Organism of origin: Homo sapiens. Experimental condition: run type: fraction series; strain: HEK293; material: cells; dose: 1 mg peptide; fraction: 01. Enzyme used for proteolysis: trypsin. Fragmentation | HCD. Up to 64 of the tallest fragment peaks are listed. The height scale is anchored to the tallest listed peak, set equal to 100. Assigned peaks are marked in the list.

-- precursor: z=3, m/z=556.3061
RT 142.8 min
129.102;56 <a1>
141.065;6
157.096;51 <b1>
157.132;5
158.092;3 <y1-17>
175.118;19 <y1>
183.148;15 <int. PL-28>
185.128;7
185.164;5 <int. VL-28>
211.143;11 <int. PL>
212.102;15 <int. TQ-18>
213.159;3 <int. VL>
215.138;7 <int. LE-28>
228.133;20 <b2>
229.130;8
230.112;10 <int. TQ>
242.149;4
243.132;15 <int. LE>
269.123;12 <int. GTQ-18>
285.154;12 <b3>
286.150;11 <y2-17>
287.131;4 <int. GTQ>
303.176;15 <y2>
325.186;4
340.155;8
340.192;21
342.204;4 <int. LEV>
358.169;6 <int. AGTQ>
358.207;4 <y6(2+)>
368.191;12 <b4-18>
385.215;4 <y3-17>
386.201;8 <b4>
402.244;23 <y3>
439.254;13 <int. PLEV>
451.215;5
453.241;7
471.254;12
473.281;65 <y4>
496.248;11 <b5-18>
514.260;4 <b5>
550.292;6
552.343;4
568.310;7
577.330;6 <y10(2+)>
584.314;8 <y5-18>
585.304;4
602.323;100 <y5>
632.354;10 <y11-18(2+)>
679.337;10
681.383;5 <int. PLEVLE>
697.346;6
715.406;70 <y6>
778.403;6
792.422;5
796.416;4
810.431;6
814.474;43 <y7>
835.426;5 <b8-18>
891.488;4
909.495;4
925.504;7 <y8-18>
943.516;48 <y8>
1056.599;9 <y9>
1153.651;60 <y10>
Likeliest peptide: [+43.0058]-LAGTQPLEVLEAVQR, probability 0.99
Formula: C72H123N21O24
Calculated monoisotopic mass: 1665.9050 Da
Matched intensity: 84%
Cleavages seen: 14 of 14
Protein: Ubiquitin-like modifier-activating enzyme 1 (UBA1, P22314)
Organism: Homo sapiens